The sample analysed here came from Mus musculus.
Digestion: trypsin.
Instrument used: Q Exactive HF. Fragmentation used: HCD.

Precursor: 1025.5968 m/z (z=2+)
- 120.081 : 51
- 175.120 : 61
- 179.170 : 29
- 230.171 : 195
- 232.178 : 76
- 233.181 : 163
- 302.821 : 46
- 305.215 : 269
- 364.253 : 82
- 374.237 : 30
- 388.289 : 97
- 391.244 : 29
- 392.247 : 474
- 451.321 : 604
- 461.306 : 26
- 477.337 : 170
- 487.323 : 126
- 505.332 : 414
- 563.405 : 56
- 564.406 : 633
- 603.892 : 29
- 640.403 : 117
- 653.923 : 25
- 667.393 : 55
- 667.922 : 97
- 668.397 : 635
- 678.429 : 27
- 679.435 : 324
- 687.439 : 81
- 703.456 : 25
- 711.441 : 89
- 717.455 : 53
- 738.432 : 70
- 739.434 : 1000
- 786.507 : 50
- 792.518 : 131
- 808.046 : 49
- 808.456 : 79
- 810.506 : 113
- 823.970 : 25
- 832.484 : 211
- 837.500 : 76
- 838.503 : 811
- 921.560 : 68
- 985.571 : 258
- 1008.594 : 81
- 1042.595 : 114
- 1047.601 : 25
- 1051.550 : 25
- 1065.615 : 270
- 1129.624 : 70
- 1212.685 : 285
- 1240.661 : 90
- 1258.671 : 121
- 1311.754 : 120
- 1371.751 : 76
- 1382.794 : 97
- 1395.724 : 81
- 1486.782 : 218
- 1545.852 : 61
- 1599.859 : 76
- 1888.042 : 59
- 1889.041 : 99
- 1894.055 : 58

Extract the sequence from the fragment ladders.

A precursor at m/z 1025.5968 with charge 2+ means a neutral mass of 2049.179 Da.

Take water plus a proton (19.018) as the start and read the y series from the C-terminus:
y1 451.321: +432.303 = K(+304.21)
y2 564.406: +113.085 = L/I
y3 679.435: +115.029 = D
y4 792.518: +113.083 = L/I
y5 921.560: +129.042 = E
y6 1008.594: +87.034 = S
y7 1065.615: +57.021 = G
y8 1212.685: +147.070 = F
y9 1311.754: +99.069 = V
y10 1382.794: +71.040 = A
y11 1545.852: +163.058 = Y
The gap from the last y ion to the whole peptide (MH+) is 504.33, which corresponds to perhaps L/I + S, or T + V, after taking off the terminal +304.21 (order unknown)

b ladder as read from the N-terminus, with a proton (1.007) as the base:
b1 392.247: +391.240 = S with the terminal +304.21
b2 505.332: +113.085 = L/I
b3 668.397: +163.065 = Y
b4 739.434: +71.037 = A
b5 838.503: +99.069 = V
b6 985.571: +147.068 = F
b7 1042.595: +57.024 = G
b8 1129.624: +87.029 = S
b9 1258.671: +129.047 = E
b10 1371.751: +113.080 = L/I
b11 1486.782: +115.031 = D
b12 1599.859: +113.077 = L/I
Gap between the last b ion and the whole peptide (MH+, less water): 432.32 = K(+304.21)

Record: peptide (+304.21)-SIYAVFGSEIDLK(+304.21), matched; mass 2049.164 Da, calculated. Telling L from I takes more than these masses.

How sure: secure, 99%
Explained peaks:
mz,ion
451.321,y1
564.406,y2
679.435,y3
792.518,y4
921.560,y5
1008.594,y6
1065.615,y7
1212.685,y8
1311.754,y9
1382.794,y10
1545.852,y11
392.247,b1
505.332,b2
668.397,b3
739.434,b4
838.503,b5
985.571,b6
1042.595,b7
1129.624,b8
1258.671,b9
1371.751,b10
1486.782,b11
1599.859,b12
1047.601,y7-H2O
487.323,b2-H2O
1240.661,b9-H2O
364.253,a1
477.337,a2
640.403,a3
711.441,a4
810.506,a5
120.081,imm(F)
305.215,cleaved tag